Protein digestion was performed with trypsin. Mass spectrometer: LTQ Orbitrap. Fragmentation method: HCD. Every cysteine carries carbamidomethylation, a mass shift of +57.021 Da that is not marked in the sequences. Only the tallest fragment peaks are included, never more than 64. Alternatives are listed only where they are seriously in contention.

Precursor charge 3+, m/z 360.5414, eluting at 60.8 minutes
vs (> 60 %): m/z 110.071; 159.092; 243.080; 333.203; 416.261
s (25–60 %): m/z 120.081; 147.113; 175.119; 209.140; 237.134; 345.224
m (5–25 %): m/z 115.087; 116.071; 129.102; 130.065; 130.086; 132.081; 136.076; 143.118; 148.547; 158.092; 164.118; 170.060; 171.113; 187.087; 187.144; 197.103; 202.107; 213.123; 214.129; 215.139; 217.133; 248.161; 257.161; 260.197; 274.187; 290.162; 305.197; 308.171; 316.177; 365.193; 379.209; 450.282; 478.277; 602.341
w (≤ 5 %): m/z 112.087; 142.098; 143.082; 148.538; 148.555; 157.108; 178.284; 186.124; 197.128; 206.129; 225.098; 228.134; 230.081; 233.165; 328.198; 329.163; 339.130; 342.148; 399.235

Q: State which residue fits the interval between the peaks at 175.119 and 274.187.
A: gap=99.068; residue=valine (V); residue mass=99.068

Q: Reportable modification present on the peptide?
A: None.

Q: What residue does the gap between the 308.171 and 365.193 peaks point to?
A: For a gap of 57.022, the match is glycine (G), with residue mass 57.021.

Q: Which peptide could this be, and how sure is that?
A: HVAGLWAAVR
Conf.: very high
Also possible: nothing close

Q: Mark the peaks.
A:
mz,ion
110.071,H immonium
112.087,R-NH3 immonium
115.087,internal-AA-CO
143.082,internal-AA
143.118,internal-VA-CO
157.108,y1-H2O
158.092,y1-NH3
159.092,W immonium
171.113,internal-VA
175.119,y1
209.140,a2
228.134,internal-VAG
237.134,b2
257.161,y2-NH3
274.187,y2
290.162,b3-H2O
308.171,b3
328.198,y3-NH3
329.163,internal-WAA
345.224,y3
365.193,b4
399.235,y4-NH3
416.261,y4
450.282,a5
478.277,b5
602.341,y5

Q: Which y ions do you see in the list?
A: y1, y2, y3, y4 and y5.

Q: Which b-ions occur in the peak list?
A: b2, b3, b4 and b5.